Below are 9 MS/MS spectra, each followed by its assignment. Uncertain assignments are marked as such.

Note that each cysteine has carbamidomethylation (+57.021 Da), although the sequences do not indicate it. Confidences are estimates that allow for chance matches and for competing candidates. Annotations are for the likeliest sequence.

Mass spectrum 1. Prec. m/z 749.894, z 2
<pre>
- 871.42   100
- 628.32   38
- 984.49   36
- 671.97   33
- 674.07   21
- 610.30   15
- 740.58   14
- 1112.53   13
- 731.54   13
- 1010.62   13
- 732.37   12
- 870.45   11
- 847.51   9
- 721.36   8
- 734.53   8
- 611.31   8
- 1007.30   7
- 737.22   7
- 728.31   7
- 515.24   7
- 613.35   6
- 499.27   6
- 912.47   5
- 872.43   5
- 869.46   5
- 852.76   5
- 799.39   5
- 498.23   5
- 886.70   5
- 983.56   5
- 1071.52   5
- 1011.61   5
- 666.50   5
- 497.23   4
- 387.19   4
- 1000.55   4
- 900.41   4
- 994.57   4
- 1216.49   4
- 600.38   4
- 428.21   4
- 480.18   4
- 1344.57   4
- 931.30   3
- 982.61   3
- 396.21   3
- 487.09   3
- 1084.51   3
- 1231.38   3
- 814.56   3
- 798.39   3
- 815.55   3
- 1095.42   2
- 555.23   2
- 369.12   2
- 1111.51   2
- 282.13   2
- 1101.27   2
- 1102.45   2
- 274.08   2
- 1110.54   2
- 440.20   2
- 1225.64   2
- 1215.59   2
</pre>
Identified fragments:
y3 +CLK(+8) 428.21
y4 +A 499.27
y7 +PFQ 871.42
y8 +L 984.49
y9 +Q 1112.53
y10 +L 1225.64
y10++ 613.35
y12++ +SE 721.36
b3 +GSE 274.08
b4 +L 387.19
b5 +Q 515.24
b6 +L 628.32
b8 +PF 872.43
b9 +Q 1000.55
b10 +A 1071.52
b12 +CL 1344.57
b4-H2O 369.12
b5-H2O 497.23
b5-NH3 498.23
b9-H2O 982.61
b9-NH3 983.56
a6 600.38
b6-H2O or y5-NH3 610.30
precursor-H2O++ 740.58
Peptide candidates:
* GSELQLPFQACLK(+8) (firm)
Calculated mass: 1497.7741 Da | Intensity explained: 55% | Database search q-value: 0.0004

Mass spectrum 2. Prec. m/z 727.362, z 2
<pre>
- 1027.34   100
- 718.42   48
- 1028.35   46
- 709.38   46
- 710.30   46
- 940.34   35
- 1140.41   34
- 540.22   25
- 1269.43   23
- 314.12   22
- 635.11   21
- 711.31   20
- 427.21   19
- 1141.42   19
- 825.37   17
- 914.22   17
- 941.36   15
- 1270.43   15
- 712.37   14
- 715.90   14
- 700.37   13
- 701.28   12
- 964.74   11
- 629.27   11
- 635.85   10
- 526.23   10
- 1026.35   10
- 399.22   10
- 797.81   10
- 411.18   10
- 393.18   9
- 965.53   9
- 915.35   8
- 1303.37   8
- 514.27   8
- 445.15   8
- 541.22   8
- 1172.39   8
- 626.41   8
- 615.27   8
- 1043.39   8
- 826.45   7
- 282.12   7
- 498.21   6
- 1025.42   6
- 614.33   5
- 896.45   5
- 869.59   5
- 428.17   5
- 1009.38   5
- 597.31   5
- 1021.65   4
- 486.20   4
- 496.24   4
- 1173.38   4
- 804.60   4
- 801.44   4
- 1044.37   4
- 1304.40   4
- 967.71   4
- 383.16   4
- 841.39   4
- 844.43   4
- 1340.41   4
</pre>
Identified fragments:
y2 +MK(+4) 282.12
y3 +E 411.18
y4 +E 540.22
y6 +VW 825.37
y7 +D 940.34
y8 +S 1027.34
y9 +I 1140.41
y10 +E 1269.43
b3 +LAE 314.12
b4 +I 427.21
b5 +S 514.27
b6 +D 629.27
b9 +VWE 1043.39
b10 +E 1172.39
y3-H2O 393.18
y8-H2O 1009.38
b5-H2O 496.24
b8-H2O 896.45
b9-H2O 1025.42
a4 399.22
a5 486.20
precursor-H2O++ 718.42
b4 M+1 428.17
y4 M+1 541.22
y6 M+1 826.45
y7 M+1 941.36
y8 M+1 1028.35
b9 M+1 1044.37
y9 M+1 1141.42
b10 M+1 1173.38
y10 M+1 1270.43
Peptide candidates:
* LAEISDVWEEMK(+4) (firm)
Calculated mass: 1452.7108 Da | Intensity explained: 60% | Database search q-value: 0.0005

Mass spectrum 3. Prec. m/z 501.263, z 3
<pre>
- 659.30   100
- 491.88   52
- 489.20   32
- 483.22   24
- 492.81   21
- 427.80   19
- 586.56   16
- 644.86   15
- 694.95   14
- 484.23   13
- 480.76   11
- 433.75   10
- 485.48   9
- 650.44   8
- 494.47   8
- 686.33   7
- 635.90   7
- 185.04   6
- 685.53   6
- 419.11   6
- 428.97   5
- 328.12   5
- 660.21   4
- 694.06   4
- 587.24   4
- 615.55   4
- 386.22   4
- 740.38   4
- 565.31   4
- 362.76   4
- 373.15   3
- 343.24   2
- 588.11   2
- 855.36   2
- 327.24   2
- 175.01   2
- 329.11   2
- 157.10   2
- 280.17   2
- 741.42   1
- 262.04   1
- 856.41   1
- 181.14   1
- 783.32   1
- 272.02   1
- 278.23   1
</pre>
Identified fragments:
y5 685.53
y5++ 343.24
y9++ 565.31
y11++ +ST 659.30
y12++ +A 694.95
b2 +LA 185.04
b4 +ST 373.15
Peptide candidates:
* LASTSDIEEK(+4)ENR(+6) (firm)
Calculated mass: 1500.7665 Da | Intensity explained: 30% | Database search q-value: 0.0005

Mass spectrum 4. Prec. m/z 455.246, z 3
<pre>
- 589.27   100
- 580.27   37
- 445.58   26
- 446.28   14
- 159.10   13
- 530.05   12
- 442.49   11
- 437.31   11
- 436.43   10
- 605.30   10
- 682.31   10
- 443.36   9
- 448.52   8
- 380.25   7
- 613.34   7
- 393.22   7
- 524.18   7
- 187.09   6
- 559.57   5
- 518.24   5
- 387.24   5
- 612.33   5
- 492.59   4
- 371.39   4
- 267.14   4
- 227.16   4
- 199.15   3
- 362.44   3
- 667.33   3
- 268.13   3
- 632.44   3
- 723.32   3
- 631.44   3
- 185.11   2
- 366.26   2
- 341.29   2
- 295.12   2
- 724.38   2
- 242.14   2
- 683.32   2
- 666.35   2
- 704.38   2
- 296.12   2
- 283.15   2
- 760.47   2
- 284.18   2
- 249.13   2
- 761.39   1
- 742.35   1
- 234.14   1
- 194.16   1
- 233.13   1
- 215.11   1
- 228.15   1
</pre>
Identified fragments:
y1 +R(+10) 185.11
y3 +FW 518.24
y4 +S 605.30
y6++ +EH 436.43
y9++ +GK(+8)I 589.27
b2 +SV 187.09
y9-H2O++ 580.27
imm. W 159.10
Peptide candidates:
* SVGK(+8)IEHSFWR(+10) (firm)
Calculated mass: 1362.7163 Da | Intensity explained: 46% | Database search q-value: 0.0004

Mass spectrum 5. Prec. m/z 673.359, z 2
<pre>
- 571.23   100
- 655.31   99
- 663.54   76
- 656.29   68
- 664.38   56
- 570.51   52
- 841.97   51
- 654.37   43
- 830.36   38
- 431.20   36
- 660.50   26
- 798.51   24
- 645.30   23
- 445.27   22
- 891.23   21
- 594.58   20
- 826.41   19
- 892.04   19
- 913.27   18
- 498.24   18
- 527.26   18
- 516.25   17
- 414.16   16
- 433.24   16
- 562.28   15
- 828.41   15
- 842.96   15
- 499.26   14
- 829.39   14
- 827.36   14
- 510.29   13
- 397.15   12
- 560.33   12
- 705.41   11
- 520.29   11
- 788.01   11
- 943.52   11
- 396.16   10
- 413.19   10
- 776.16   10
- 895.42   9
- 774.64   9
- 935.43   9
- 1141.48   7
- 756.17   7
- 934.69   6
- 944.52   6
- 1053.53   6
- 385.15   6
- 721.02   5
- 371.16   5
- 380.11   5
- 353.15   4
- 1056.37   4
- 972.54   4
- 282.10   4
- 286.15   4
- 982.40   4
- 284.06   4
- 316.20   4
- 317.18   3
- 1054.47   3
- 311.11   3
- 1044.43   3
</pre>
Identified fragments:
y4 433.24
y5 +S 520.29
y7 +YF 830.36
y8 +I 943.52
y9 +T 1044.43
y10 +P 1141.48
y10++ 571.23
b5 516.25
b7 +YF 826.41
b8 +S 913.27
b3-H2O 284.06
b4-H2O 385.15
b5-H2O 498.24
b8-H2O 895.42
a9 982.40
a10 1053.53
y8 M+1 944.52
Peptide candidates:
* GFPTIYFSPANK(+4) (firm)
Calculated mass: 1344.7016 Da | Intensity explained: 24% | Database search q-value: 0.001

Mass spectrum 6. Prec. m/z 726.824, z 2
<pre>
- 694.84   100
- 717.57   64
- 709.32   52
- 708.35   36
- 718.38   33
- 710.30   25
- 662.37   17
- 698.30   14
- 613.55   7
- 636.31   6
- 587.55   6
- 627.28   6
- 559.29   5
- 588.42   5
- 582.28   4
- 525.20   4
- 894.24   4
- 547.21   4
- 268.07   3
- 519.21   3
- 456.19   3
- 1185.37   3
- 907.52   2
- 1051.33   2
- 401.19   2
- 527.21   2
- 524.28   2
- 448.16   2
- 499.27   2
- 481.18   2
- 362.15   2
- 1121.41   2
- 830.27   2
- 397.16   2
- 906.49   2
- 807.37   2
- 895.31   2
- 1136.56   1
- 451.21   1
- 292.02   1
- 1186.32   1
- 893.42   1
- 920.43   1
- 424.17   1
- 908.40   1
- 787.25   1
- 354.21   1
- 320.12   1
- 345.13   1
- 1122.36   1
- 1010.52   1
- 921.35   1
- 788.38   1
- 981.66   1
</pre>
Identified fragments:
y2 +SR(+6) 268.07
y4 +R(+6)E 559.29
b5 708.35
b7 +AD 894.24
b9 +R(+6)E 1185.37
b4-H2O 527.21
precursor-H2O++ 717.57
b7 M+1 895.31
b9 M+1 1186.32
Peptide candidates:
* HM(ox)EMYADR(+6)ESR(+6) (tentative)
* HMEM(ox)YADR(+6)ESR(+6) (speculative)
Too few site-determining ions to place the modification firmly.

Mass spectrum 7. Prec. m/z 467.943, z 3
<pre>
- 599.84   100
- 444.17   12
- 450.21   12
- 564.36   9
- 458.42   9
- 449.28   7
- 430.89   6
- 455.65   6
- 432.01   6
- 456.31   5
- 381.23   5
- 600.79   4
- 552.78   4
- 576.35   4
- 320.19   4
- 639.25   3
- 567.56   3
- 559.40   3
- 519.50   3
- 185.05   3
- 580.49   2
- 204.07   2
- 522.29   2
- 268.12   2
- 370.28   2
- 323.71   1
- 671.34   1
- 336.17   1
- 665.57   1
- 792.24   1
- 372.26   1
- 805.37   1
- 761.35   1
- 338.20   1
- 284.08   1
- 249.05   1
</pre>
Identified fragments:
y9++ 564.36
y10++ +A 599.84
y11+++ +K(+4) 444.17
b2 +AK(+4) 204.07
y5-NH3 576.35
Peptide candidates:
* AK(+4)AER(+6)ENADIIR(+6) (fair)

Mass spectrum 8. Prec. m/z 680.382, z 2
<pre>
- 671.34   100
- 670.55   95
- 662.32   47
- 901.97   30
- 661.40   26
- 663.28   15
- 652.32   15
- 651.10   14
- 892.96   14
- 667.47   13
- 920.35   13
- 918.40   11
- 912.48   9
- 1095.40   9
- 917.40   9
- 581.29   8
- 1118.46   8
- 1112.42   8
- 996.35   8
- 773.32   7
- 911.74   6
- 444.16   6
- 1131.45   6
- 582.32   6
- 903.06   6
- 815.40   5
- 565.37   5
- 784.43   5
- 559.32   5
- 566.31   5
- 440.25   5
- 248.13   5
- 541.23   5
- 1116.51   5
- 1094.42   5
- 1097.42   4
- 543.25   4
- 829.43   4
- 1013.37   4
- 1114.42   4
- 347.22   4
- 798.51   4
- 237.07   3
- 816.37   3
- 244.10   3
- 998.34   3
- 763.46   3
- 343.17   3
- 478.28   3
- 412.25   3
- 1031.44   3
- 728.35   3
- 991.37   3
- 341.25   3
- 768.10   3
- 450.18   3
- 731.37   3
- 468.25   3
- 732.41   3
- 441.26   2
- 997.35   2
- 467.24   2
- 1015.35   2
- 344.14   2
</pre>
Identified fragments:
y2 +PK(+4) 248.13
y3 +V 347.22
y7 784.43
y9 +SC 1031.44
y10 +S 1118.46
b10 1112.42
b9-NH3 996.35
b10-H2O 1094.42
b10-NH3 1095.40
b9-NH3 M+1 997.35
Peptide candidates:
* QLSSCLPNIVPK(+4) (good)
Calculated mass: 1358.7530 Da | Intensity explained: 9% | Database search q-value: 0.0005

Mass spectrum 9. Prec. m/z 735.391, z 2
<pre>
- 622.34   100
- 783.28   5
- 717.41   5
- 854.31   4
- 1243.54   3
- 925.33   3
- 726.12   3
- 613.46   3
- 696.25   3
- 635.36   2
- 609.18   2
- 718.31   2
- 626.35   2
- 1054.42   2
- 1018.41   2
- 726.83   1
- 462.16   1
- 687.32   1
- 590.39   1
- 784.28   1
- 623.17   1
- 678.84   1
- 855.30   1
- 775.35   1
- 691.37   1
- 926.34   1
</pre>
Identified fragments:
y12 1243.54
y12++ 622.34
y12-H2O++ 613.46
Peptide candidates:
* IIPQGADSTM(ox)LATK(+8) (fair)

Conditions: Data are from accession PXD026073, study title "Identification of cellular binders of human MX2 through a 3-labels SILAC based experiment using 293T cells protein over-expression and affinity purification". Species: Homo sapiens. Peptides were produced with trypsin as the protease. The data come from LTQ Orbitrap Velos. MS2 resolution: low (0.5 m/z tolerance).